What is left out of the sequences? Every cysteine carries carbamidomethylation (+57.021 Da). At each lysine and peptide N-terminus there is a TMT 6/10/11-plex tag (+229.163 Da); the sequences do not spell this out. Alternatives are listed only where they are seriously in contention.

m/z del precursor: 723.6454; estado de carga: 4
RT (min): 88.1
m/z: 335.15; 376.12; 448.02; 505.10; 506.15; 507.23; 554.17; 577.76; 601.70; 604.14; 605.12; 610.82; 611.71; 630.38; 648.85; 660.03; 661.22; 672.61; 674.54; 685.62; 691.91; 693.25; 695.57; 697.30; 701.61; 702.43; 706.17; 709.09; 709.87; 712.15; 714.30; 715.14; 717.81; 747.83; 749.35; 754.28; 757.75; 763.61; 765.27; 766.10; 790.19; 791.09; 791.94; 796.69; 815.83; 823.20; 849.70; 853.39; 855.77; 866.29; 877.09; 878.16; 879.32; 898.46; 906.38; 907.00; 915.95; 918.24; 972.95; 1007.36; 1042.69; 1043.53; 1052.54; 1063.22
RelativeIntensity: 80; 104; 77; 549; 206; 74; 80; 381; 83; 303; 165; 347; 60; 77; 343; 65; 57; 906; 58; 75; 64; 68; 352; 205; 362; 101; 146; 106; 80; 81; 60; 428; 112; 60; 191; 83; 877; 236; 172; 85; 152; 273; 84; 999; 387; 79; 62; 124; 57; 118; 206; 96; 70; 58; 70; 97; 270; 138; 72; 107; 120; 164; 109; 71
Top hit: VLHADVAPTHILYAVNASWVGLCR
ID confidence: 95%
Mods: only the fixed ones
Chemical formula: C129[13C]4H208N35[15N]O34S
Calculated mass: 2890.5479 Da
Precursor error: +1.6 ppm
Bond coverage: 10 of 23
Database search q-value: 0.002
Protein match: Polynucleotide 5'-hydroxyl-kinase NOL9 (Nol9, Q3TZX8)
Protein positions: 576-599
Species: Mus musculus
Neutral mass: 2890.552 Da
Stretches of unproven order: V1-D5, V6-L12, Y13-A14, L22-R24
Fragment assignments:
- y3+, 448.02
- y4+, 505.10
- y4+ iso1, 506.15
- b14+++, 577.76
- y5+, 604.14
- b15+++, 610.82
- b16+++, 648.85
- b17+++, 672.61
- b18+++, 701.61
- b12++, 749.35
- b19+++, 763.61
- b5+, 765.27
- b5+ iso1, 766.10
- y6+, 790.19
- b20+++, 796.69
- b14++, 866.29
- b15++, 915.95

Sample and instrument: Organism: Mus musculus. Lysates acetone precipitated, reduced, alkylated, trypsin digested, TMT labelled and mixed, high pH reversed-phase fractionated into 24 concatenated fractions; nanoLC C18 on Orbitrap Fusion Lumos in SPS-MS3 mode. Proteolysis: trypsin. Ion dissociation was performed by CID. Fragments were measured at unit resolution, so match them within 0.5 m/z.